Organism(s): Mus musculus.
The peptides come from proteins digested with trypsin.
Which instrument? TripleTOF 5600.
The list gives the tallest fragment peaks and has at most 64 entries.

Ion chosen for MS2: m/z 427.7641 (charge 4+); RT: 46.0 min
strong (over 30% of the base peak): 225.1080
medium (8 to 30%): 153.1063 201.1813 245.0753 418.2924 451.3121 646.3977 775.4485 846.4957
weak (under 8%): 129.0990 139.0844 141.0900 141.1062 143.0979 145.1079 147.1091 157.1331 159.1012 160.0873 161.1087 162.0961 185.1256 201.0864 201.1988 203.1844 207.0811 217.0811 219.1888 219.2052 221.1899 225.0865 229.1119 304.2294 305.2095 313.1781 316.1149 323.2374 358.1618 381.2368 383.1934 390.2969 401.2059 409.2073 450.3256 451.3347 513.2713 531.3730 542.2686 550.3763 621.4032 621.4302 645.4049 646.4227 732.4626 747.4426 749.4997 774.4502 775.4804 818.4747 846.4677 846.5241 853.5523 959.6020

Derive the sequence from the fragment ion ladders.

Charge 4+ and m/z 427.7641 put the neutral mass of the precursor at 1707.027 Da.

y series, C-terminal end first, starting from the mass of water plus a proton (19.018):
y1 451.3121: +432.2943 = K(+304.21)
y2 550.3763: +99.0642 = V
y3 621.4302: +71.0539 = A
Delta (MH+ - last y): 1086.60 = a gap, left open

We read the b series from the N-terminus, starting from a proton (1.007):
b1 418.2924: +417.2851 = L/I with the terminal +304.21
b2 531.3730: +113.0806 = L/I
b3 646.3977: +115.0247 = D
b4 775.4485: +129.0508 = E
b5 846.4957: +71.0472 = A

From b 846.4957, y 621.4302 and the neutral mass: 241.12 = a gap, left open

That gives [+304.2054]-LLDEA<241.12>AVK[+304.2054]; these steps do not settle the rest. Read L as L or I.

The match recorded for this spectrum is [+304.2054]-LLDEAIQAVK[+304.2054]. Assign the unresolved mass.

The gap of 241.12 is IQ, calculated 241.143.
Peptide mass: 1707.039 Da (calculated).

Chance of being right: 0.99
Identified fragments: 451.31 [y1], 550.38 [y2], 621.43 [y3], 418.29 [b1], 531.37 [b2], 646.40 [b3], 775.45 [b4], 846.50 [b5], 732.46 [y4-NH3], 390.30 [a1], 747.44 [a4], 305.21 [cleaved tag]